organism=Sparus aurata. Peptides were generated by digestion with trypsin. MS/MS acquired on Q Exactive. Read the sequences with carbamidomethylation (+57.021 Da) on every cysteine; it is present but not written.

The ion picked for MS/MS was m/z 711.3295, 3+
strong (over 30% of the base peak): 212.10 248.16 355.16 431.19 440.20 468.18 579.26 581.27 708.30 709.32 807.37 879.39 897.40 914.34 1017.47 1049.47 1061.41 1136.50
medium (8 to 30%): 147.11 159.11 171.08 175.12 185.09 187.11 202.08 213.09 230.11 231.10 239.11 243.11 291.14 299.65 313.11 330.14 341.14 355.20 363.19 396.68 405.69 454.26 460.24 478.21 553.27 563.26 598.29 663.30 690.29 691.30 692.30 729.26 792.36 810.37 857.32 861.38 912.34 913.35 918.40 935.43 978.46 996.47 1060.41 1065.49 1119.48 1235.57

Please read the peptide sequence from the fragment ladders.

Precursor at m/z 711.3295 and 3+, hence neutral mass 2130.967 Da.

Take water plus a proton (19.018) as the start and read the y series from the C-terminus:
y1 147.11: +128.09 = K
y2 248.16: +101.05 = T
y3 363.19: +115.03 = D
y4 478.21: +115.02 = D
y5 579.26: +101.05 = T
y6 708.30: +129.04 = E
y7 807.37: +99.07 = V
y8 935.43: +128.06 = Q
y9 1049.47: +114.04 = N
y10 1136.50: +87.03 = S
y11 1235.57: +99.07 = V
From: last y ion; to: whole peptide (MH+); difference: 896.40 = an unresolved gap

In the b series, reading runs from the N-terminus and begins at a proton (1.007):
b2 239.11: +238.10 = a gap (could be H + T, in either order)
b4 468.18: +229.07 = a gap (could be D + N, in either order)
b5 581.27: +113.09 = L/I
b6 709.32: +128.05 = Q
b7 810.37: +101.05 = T
b8 897.40: +87.03 = S
b9 996.47: +99.07 = V

Reading, N- to C-terminus: {238.10}{229.07}LQTSVSNQVETDDTK (unresolved stretches are given as masses). Each L may be isoleucine.

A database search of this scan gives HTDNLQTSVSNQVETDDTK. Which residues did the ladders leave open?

238.10: HT, 238.107 by calculation
229.07: DN, 229.070 by calculation
The whole peptide comes to 2130.967 Da, against 2130.967 measured.

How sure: high
Assignments:
mz,ion
708.30,y6
581.27,b5
807.37,y7
1136.50,y10
468.18,b4
709.32,b6
579.26,y5
248.16,y2
879.39,b8-H2O
440.20,b8-H2O++
355.16,b6++
1049.47,y9
897.40,b8
212.10,int. QT-H2O
147.11,y1
291.14,b5++
396.68,b7-H2O++
792.36,b7-H2O
1119.48,y10-NH3
918.40,y8-NH3
239.11,b2
935.43,y8
690.29,y6-H2O
478.21,y4
363.19,y3
330.14,int. SNQ
810.37,b7
553.27,a5
978.46,b9-H2O
1065.49,b10-H2O
996.47,b9
230.11,int. QT
663.30,b12++
202.08,int. SN
243.11,int. NQ
692.30,b6-NH3
187.11,int. SV
1235.57,y11
405.69,b7++
231.10,y4-NH3++
159.11,int. SV-CO
563.26,b5-H2O